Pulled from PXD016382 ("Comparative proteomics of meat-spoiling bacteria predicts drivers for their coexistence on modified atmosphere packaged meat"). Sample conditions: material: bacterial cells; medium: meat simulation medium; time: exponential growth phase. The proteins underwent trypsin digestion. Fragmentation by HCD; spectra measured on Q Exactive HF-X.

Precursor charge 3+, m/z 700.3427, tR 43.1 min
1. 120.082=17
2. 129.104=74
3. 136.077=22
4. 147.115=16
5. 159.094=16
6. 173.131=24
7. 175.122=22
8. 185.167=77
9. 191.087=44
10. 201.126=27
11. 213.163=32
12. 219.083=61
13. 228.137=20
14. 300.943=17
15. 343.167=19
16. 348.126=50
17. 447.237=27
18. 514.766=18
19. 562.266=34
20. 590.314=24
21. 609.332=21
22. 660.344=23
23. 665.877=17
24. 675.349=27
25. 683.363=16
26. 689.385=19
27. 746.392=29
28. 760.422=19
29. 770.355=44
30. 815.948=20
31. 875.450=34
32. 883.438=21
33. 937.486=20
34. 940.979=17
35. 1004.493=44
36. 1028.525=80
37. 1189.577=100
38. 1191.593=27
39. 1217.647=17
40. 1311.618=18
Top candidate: M[+15.9949]AEFDAVKYPNAAIDSQGR
Chance of being right: 99%
Alternatives: none close
Mods: oxidation on M1
Theoretical neutral mass: 2097.9790 Da
Error: +13.0 ppm
Matched intensity: 40%
Bond coverage: 10 of 18
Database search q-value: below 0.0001
Neutral mass: 2098.006 Da
Residues whose order the peaks leave open: M1-A2, F4-V7, P10-A12, S16-G18
Annotation: 1028.525 y10, 219.083 b2, 348.126 b3, 191.087 a2, 562.266 y5, 746.392 y7, 675.349 y6, 447.237 y4, 1191.593 y11, 660.344 y12(2+), 136.077 Y immonium, 175.122 y1, 514.766 y10(2+), 940.979 y17(2+), 120.082 F immonium